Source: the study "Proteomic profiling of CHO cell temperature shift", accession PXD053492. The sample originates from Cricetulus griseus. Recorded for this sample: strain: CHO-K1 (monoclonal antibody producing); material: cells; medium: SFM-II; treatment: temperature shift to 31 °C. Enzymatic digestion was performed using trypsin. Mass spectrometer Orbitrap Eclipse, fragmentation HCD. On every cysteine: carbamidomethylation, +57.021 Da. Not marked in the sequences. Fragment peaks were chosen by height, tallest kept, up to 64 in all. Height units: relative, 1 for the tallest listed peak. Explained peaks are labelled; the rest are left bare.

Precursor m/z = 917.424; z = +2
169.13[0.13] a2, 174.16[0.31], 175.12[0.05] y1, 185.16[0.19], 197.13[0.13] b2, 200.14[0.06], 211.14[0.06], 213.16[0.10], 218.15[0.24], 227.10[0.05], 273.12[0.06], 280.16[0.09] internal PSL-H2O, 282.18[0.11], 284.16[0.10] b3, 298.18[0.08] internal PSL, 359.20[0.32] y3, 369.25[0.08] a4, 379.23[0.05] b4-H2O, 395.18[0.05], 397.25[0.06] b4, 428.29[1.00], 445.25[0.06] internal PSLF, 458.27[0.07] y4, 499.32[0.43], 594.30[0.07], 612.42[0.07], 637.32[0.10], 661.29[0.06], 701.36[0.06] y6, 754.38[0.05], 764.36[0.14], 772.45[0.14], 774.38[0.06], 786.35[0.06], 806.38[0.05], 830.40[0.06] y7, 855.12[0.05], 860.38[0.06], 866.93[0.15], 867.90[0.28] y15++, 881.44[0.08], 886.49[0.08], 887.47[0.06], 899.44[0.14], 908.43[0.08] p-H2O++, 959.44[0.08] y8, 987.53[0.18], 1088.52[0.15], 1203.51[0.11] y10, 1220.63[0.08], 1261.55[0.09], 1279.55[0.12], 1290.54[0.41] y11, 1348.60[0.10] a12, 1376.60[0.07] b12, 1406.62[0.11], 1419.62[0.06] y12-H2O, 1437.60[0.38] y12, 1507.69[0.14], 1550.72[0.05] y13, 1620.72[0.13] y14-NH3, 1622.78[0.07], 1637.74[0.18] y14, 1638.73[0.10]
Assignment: VPSLFSDEEENEVPSR
Match confidence: near certain, 99%
Elemental formula: C78H120N20O31 | Theoretical neutral mass: 1832.8428 Da | Share of listed intensity explained: 39% | Bond coverage: 12 of 15 | Source protein: WASH complex subunit 2 (Washc2, Q91Y25) | Location: 705-720 | Taxon: Cricetulus griseus | Measured neutral mass: 1832.833 Da | Residues the ladder does not order: D7-E8, N11-E12, P14-S15